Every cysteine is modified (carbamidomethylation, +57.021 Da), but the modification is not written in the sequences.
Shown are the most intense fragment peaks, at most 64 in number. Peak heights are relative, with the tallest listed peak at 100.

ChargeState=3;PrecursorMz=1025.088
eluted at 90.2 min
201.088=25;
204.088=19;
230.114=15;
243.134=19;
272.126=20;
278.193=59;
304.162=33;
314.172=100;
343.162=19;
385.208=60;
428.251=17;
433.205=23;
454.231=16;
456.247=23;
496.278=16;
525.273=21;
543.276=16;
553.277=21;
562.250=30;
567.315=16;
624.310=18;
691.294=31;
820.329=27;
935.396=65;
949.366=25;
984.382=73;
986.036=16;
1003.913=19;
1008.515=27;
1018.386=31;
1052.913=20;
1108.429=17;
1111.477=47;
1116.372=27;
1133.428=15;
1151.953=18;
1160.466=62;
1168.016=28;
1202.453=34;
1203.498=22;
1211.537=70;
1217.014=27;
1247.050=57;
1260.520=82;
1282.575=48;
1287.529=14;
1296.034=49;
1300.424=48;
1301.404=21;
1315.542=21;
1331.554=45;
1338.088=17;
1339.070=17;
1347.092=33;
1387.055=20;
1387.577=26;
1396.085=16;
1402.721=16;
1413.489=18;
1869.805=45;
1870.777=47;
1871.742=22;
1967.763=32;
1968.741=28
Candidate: ALEAASLSQHPPSLCIS(+79.97)DS(+79.97)EEEEEER [0.99]
PTMs: phosphorylation on S17 and phosphorylation on S19; Formula: C119H191N33O56P2S; Calculated monoisotopic mass: 3072.2308 Da; Intensity explained: 55%; Taxon: Homo sapiens
Fragment assignments: 201.09 = internal EA | 230.11 = internal AAS | 243.13 = internal LE | 272.13 = internal EAA | 304.16 = y2+ | 314.17 = b3+ | 385.21 = b4+ | 428.25 = a5+ | 433.21 = y3+ | 456.25 = b5+ | 525.27 = b6-H2O+ | 543.28 = b6+ | 553.28 = b11++ | 562.25 = y4+ | 691.29 = y5+ | 820.33 = y6+ | 949.37 = y7+ | 984.38 = y16-H3PO4++ | 1008.52 = b10+ | 1018.39 = y8-H3PO4+ | 1052.91 = y17-H3PO4++ | 1116.37 = y8+ | 1133.43 = y9-H3PO4+ | 1160.47 = y19-H3PO4++ | 1217.01 = y20-H3PO4++ | 1260.52 = y21-H3PO4++ | 1296.03 = y22-H3PO4++ | 1300.42 = y10-H3PO4+ | 1331.55 = y23-H3PO4++ | 1396.09 = y24-H3PO4++ | 1402.72 = b14+ | 1413.49 = y11-H3PO4+ | 1967.76 = y16-H3PO4+

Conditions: Species of origin: Homo sapiens. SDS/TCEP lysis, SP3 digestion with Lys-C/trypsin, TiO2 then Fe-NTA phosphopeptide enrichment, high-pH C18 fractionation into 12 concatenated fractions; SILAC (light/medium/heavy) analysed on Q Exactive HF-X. Sample conditions: strain: Jurkat (CD22BBz CAR clone) co-incubated with NALM6; material: cells; time: 15 min co-incubation; extract: phosphopeptides (TiO2 and Fe-NTA enrichment); fraction: high pH fraction 11. Digested with trypsin. The instrument was Q Exactive HF-X, and the fragmentation method was HCD.